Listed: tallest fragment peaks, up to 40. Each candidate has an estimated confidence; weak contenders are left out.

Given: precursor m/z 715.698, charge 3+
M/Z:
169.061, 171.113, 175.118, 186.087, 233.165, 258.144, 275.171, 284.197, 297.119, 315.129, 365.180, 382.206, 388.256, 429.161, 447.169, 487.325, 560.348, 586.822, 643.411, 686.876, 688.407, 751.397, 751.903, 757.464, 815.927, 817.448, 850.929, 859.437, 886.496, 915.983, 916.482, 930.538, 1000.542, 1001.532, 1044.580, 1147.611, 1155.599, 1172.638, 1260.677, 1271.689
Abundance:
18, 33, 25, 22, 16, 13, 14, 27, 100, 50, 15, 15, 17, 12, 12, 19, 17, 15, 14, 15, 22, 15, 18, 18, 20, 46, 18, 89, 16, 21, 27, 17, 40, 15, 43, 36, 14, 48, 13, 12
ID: EGQISEETVQNIEQSVAKR - 99%
PTMs: none; Elemental formula: C88H149N27O35; Calculated mass: 2144.0709 Da; Bonds covered: 13 of 18; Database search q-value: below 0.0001; Order not shown by the fragments: E1-Q3, S15-K18
Peak assignments:
b2-H2O+ 169.06
int. VA 171.11
y1+ 175.12
int. GQ 186.09
int. SVA 258.14
b3-H2O+ 297.12
b3+ 315.13
int. SEET 447.17
y5+ 560.35
y10++ 586.82
y12++ 686.88
y6+ 688.41
y13++ 751.40
y13++ 13C 751.90
y14++ 815.93
y7+ 817.45
y15-NH3++ 850.93
y15++ 859.44
y16++ 915.98
y16++ 13C 916.48
y8+ 930.54
y9+ 1044.58
y10-NH3+ 1155.60
y10+ 1172.64
y11+ 1271.69

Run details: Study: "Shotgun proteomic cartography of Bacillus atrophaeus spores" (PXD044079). The sample material stems from Bacillus atrophaeus ATCC 9372. Spore proteins briefly migrated on SDS-PAGE, excised as a single band, trypsin digested, and analysed by LC-MS/MS on a Q Exactive HF. Digest: trypsin. Instrument for these spectra: Q Exactive HF.